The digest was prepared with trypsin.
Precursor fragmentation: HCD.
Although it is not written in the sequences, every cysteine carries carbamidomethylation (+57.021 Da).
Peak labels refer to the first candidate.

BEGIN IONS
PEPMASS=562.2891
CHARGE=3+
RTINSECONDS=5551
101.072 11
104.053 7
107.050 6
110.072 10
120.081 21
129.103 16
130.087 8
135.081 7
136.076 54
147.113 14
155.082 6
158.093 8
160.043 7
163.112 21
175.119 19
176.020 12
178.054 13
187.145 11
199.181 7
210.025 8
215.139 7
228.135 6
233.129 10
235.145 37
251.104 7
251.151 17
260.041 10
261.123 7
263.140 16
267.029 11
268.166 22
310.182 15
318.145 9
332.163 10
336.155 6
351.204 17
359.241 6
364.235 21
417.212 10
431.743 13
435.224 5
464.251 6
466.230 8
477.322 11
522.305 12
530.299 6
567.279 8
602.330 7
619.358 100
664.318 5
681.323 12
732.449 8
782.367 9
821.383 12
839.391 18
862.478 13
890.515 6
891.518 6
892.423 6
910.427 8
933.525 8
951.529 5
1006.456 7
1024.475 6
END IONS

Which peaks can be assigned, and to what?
{"Y immonium": 136.076, "a2": 235.145, "F immonium": 120.081, "y8": 839.391, "y3": 351.204, "b2": 263.140, "y1-H2O": 129.103, "y1": 147.113, "y8-H2O": 821.383, "y6": 681.323, "y6-H2O++": 332.163, "b4-H2O": 417.212, "y7": 782.367, "int YAT-H2O": 318.145, "y9": 910.427, "y5": 567.279, "y4": 466.230, "y1-NH3": 130.087, "y10-H2O": 1006.456, "y9-H2O": 892.423, "int YAT": 336.155, "b5-H2O": 530.299, "y10": 1024.475, "b4": 435.224}

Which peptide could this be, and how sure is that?
VYATILNAGTNTDGFK (99%)
Probable second peptide in the scan: IHLISTQSAIPYALR [z=3] - y1 175.119, b2 251.151, y3 359.241, b3 364.235, b4 477.322, y4 522.305, y5 619.358, y8 890.515, b9 951.529